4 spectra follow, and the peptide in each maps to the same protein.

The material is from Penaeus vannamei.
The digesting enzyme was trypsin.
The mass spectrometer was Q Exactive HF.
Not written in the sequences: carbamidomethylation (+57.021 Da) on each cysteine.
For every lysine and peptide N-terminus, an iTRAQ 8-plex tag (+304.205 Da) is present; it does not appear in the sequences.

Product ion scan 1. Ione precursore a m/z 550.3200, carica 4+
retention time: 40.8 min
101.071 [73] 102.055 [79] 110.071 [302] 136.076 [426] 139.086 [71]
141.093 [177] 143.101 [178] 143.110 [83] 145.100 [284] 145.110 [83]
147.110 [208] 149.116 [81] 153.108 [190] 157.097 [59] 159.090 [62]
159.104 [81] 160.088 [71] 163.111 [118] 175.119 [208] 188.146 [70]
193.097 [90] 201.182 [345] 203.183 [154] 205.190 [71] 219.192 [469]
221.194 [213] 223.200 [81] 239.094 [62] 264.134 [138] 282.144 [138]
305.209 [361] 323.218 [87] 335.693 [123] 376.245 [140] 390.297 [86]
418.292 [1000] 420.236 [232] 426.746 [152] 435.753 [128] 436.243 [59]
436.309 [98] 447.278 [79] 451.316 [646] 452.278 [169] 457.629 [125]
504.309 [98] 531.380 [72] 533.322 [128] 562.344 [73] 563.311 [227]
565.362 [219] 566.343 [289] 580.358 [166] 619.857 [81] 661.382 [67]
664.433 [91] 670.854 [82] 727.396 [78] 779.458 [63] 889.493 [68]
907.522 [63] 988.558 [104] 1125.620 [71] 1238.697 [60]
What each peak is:
m/z 101.071: imm. Q
m/z 102.055: imm. E
m/z 110.071: imm. H
m/z 264.134: int PPS-H2O
m/z 282.144: int PPS
m/z 420.236: b1
m/z 451.316: y1
m/z 533.322: b2
m/z 563.311: b7²⁺
m/z 566.343: y2
m/z 619.857: b8²⁺
m/z 661.382: b3
m/z 889.493: b5
m/z 988.558: b6
m/z 1125.620: b7
m/z 1238.697: b8
Top hit: DIQVEVHIPPSIDK 0.99

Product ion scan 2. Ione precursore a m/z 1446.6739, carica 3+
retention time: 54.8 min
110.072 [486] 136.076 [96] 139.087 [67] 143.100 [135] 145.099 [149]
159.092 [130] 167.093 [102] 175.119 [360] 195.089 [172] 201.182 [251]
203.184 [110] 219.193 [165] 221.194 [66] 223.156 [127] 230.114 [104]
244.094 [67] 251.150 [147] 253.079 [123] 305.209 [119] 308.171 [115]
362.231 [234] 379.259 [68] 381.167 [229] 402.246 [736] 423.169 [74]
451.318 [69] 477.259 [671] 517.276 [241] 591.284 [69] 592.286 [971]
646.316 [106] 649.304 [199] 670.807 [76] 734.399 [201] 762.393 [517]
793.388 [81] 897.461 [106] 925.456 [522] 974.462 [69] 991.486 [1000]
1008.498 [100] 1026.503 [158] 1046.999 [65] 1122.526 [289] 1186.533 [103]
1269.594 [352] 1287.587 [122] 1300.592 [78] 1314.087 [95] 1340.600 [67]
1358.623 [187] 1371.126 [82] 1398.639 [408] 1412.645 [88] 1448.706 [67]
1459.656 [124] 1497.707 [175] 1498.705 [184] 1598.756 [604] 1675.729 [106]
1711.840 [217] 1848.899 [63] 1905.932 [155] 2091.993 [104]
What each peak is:
m/z 110.072: imm. H
m/z 136.076: imm. Y
m/z 159.092: imm. W
m/z 167.093: int GH-CO
m/z 175.119: y1
m/z 195.089: int GH
m/z 223.156: int HI-CO
m/z 230.114: int TQ
m/z 244.094: int DQ
m/z 251.150: int HI
m/z 308.171: int GHI
m/z 362.231: b1
m/z 381.167: int WGH
m/z 402.246: y3
m/z 477.259: b2
m/z 517.276: y4
m/z 592.286: b3
m/z 646.316: y5
m/z 649.304: b4
m/z 734.399: a5
m/z 762.393: b5
m/z 793.388: y6
m/z 897.461: a6
m/z 925.456: b6
m/z 974.462: y8-NH3
m/z 991.486: y8
m/z 1008.498: b7-H2O
m/z 1026.503: b7
m/z 1122.526: y9
m/z 1186.533: b8
m/z 1269.594: y10
m/z 1287.587: b9
m/z 1314.087: b22²⁺
m/z 1340.600: b10-H2O
m/z 1358.623: b10
m/z 1398.639: y11
m/z 1412.645: b24-NH3²⁺
m/z 1459.656: b11
m/z 1497.707: y12
m/z 1498.705: y12+i
m/z 1598.756: y13
m/z 1675.729: b13
m/z 1711.840: y14
m/z 1848.899: y15
m/z 1905.932: y16
m/z 2091.993: y17
Top hit: GDDGLYTCTATSEGGETQVWGHITVEFMPTFEDQVR 0.99

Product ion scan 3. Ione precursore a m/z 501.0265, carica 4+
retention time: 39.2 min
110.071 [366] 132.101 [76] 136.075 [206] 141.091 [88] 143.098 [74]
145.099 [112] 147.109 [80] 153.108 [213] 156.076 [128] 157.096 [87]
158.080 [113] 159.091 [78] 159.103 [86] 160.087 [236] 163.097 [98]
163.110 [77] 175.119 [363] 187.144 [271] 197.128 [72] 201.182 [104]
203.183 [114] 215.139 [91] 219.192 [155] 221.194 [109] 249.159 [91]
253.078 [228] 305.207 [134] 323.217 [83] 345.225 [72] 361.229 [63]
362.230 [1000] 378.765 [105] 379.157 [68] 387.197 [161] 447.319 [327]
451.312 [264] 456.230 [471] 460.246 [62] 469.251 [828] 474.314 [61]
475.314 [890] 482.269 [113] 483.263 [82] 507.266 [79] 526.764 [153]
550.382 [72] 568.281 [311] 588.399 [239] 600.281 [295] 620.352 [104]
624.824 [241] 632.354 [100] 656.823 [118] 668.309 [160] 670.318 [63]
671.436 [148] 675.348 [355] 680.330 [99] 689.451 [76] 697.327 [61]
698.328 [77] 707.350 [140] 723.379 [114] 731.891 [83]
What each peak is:
m/z 110.071: imm. H
m/z 160.087: y3²⁺
m/z 175.119: y1
m/z 187.144: int LT-CO
m/z 197.128: int LT-H2O
m/z 215.139: int LT
m/z 362.230: b1
m/z 447.319: a2
m/z 456.230: y4
m/z 460.246: y8-H2O²⁺
m/z 469.251: y8²⁺
m/z 475.314: b2
m/z 482.269: int DLRP
m/z 526.764: y9²⁺
m/z 568.281: y10-CH4SO²⁺
m/z 588.399: b3
m/z 600.281: y10²⁺
m/z 624.824: y11-CH4SO²⁺
m/z 656.823: y11²⁺
m/z 668.309: y6
m/z 671.436: b4-H2O
m/z 675.348: y12-CH4SO²⁺
m/z 689.451: b4
m/z 707.350: y12²⁺
Top hit: GILTIM(+15.99)DLRPDHSGR 0.99

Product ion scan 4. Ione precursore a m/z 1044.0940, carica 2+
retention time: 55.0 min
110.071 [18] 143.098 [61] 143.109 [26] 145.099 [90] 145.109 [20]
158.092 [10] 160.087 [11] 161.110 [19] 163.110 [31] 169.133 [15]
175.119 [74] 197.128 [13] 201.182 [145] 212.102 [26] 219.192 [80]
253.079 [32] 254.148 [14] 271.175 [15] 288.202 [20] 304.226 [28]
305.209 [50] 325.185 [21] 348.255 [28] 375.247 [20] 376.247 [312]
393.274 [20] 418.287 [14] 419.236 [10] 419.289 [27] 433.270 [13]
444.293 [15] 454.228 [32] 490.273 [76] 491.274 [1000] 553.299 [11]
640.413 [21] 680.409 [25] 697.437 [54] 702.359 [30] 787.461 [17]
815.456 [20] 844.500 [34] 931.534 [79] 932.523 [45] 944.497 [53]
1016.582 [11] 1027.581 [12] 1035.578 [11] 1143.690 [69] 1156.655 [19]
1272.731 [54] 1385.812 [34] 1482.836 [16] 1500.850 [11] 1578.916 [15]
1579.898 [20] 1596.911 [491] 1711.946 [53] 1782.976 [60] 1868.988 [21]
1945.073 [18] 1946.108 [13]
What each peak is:
m/z 158.092: y1-NH3
m/z 169.133: int PV-CO
m/z 175.119: y1
m/z 197.128: int PV
m/z 212.102: int PN
m/z 254.148: int GPV
m/z 271.175: y2-NH3
m/z 288.202: y2
m/z 325.185: int PNL
m/z 348.255: a1
m/z 376.247: b1
m/z 444.293: y4
m/z 454.228: int PNLE
m/z 491.274: b2
m/z 553.299: int PNLEV
m/z 640.413: y6
m/z 680.409: y7-NH3
m/z 697.437: y7
m/z 787.461: a5
m/z 815.456: b5
m/z 844.500: y8
m/z 931.534: y9
m/z 944.497: b6
m/z 1027.581: y10-NH3
m/z 1035.578: parent-NH3²⁺
m/z 1143.690: y11
m/z 1156.655: b8
m/z 1272.731: y12
m/z 1385.812: y13
m/z 1482.836: y14-NH3
m/z 1578.916: y15-H2O
m/z 1579.898: y15-NH3
m/z 1596.911: y15
m/z 1711.946: y16
m/z 1782.976: b15-NH3
Top hit: ADPNLEVLSFGPVGVLR 0.99

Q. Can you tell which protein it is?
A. Fasciclin-2 (C7M84_001105, A0A3R7QIP8).

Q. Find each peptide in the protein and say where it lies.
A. DIQVEVHIPPSIDK (203-216), GILTIMDLRPDHSGR (266-280), GDDGLYTCTATSEGGETQVWGHITVEFMPTFEDQVR (379-414), ADPNLEVLSFGPVGVLR (451-467).

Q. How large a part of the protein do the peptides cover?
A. Coverage = 82/849 residues = 10%.